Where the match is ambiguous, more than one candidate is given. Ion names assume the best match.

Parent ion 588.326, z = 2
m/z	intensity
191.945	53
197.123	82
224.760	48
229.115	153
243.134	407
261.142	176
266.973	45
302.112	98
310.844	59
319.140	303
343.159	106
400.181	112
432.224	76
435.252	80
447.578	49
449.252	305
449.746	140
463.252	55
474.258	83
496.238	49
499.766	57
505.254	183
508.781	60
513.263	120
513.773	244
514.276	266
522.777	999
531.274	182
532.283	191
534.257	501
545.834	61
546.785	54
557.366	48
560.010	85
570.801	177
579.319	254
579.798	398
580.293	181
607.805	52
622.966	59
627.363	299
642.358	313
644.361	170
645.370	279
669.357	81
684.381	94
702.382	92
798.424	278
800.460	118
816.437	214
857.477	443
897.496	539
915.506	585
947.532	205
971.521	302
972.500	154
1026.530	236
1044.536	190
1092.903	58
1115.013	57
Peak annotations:
261.142 → y2 +EI
474.258 → y4 +NV
531.274 → y5 +G
644.361 → y6 +I
800.460 → y7 +R
947.532 → y8 +F
229.115 → b2 +EV
532.283 → b4 +FR
645.370 → b5 +I
702.382 → b6 +G
816.437 → b7 +N
915.506 → b8 +V
1044.536 → b9 +E
522.777 → b9 2+
243.134 → y2-H2O
513.263 → y5-H2O
514.276 → b4-H2O
627.363 → b5-H2O
684.381 → b6-H2O
798.424 → b7-H2O
897.496 → b8-H2O
449.252 → b8-H2O 2+
449.746 → b8-NH3 2+
1026.530 → b9-H2O
513.773 → b9-H2O 2+
579.319 → parent-H2O 2+
343.159 → internal NVE
400.181 → internal GNVE
Hits: {"EVFRIGNVEI": "99%"}
Elemental formula: C53H86N14O16; Calculated monoisotopic mass: 1174.6346 Da; Bond coverage: 8 of 9; From protein: Replication protein A 32 kDa subunit (RPA2, P15927); Organism: Homo sapiens; Precursor neutral mass: 1174.637 Da

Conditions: Source species: Homo sapiens. The sample: material: peripheral blood mononuclear cells; clinical group: acute myeloid leukemia; extract: HLA-bound peptides (immunoprecipitation). The peptides were measured without protease digestion. The peptide ions were fragmented by CID.